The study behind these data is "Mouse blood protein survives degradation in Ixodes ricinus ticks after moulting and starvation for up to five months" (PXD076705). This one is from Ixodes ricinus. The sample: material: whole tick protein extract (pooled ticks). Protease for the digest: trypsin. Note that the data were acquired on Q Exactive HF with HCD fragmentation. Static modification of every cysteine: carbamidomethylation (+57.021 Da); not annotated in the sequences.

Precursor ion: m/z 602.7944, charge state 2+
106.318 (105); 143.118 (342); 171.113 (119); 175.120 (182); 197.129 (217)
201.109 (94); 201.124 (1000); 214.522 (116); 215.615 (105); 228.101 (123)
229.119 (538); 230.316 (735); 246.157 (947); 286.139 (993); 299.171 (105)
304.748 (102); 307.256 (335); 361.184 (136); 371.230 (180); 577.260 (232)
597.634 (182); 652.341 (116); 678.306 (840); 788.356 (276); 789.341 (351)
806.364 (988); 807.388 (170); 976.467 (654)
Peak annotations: 201.124 = a2, 286.139 = b3, 806.364 = y7, 246.157 = y2, 678.306 = y6, 976.467 = y9, 229.119 = b2, 789.341 = y7-NH3, 143.118 = int(LG-CO), 788.356 = y7-H2O, 577.260 = y5, 175.120 = y1, 361.184 = y3, 171.113 = int(LG), 299.171 = int(GIQ)
Ranking: {"DLGIQTSEDAR": "very strong, 99%"}
Modifications: none; Calculated mass: 1203.5731 Da; Cleavages seen: 8 of 10; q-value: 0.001; Measured neutral mass: 1203.574 Da